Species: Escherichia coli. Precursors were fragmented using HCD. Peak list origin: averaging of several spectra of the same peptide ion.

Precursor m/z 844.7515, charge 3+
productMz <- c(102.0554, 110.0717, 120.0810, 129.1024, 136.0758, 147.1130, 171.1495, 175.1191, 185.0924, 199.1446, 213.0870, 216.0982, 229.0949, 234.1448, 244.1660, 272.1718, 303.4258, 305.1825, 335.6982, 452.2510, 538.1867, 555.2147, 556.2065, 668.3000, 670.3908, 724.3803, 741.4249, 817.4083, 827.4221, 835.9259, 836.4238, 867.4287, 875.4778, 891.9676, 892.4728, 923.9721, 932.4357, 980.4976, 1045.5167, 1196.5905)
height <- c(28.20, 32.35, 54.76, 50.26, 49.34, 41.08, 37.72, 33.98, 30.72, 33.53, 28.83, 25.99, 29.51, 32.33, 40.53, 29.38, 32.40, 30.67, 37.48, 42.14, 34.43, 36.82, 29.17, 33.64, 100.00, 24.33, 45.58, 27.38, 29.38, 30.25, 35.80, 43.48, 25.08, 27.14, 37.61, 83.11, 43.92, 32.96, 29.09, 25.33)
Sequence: ETNNNILTDAHIEQIM(ox)QVFASK (prob. 90%)
Elemental formula: C108H174N30O38S
Monoisotopic mass: 2531.2326 Da
Bonds covered: 7 of 21
Residues whose order the peaks leave open: E1-I6, T8-I12, E13-V18
Interpreted peaks:
m/z 923.9721: y16++
m/z 120.0810: imm(F)
m/z 129.1024: y1-H2O
m/z 867.4287: y15++
m/z 452.2510: y4
m/z 147.1130: y1
m/z 892.4728: y16-CH4SO++ isotope
m/z 555.2147: b5-H2O
m/z 668.3000: b6-H2O
m/z 110.0717: imm(H)
m/z 234.1448: y2
m/z 305.1825: y3
m/z 213.0870: b2-H2O
m/z 102.0554: a1
m/z 891.9676: y16-CH4SO++
m/z 1196.5905: y10